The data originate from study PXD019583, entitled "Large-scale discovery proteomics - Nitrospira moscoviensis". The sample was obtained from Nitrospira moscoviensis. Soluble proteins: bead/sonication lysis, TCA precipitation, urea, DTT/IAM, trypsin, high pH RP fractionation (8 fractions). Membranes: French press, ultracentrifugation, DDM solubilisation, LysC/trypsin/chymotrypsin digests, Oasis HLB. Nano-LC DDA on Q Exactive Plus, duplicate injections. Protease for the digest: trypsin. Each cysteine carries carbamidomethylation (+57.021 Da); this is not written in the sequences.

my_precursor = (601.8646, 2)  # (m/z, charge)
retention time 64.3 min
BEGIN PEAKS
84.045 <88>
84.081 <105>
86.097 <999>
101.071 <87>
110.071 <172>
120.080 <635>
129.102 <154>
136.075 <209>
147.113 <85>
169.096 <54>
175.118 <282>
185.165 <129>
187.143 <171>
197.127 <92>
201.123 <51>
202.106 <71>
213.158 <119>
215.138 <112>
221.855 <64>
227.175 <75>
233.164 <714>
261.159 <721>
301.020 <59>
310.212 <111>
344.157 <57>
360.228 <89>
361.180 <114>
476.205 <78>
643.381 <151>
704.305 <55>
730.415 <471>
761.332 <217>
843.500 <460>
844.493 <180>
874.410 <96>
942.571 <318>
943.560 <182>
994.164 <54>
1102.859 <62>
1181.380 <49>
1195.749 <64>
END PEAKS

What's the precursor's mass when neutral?
1201.715 Da, calculated as (m/z − 1.00728) × 2.

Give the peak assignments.
- y1 +R, 175.118
- y6, 643.381
- y7 +S, 730.415
- y8 +L, 843.500
- y9 +V, 942.571
- b2 +FL, 261.159
- b3 +V, 360.228
- a2, 233.164
- internal-LV-CO, 185.165
- internal-LS, 201.123
- internal-LV, 213.158
- internal-SGQA, 344.157
- imm. Q-NH3, 84.045
- imm. L/I, 86.097
- imm. Q, 101.071
- imm. F, 120.080

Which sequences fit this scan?
- FLVLSGQAVIR: 99%

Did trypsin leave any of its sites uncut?
None present.

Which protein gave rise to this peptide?
Uncharacterized protein (NITMOv2_3488, A0A0K2GFZ4), residues 294 to 304.

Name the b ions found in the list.
b2 and b3.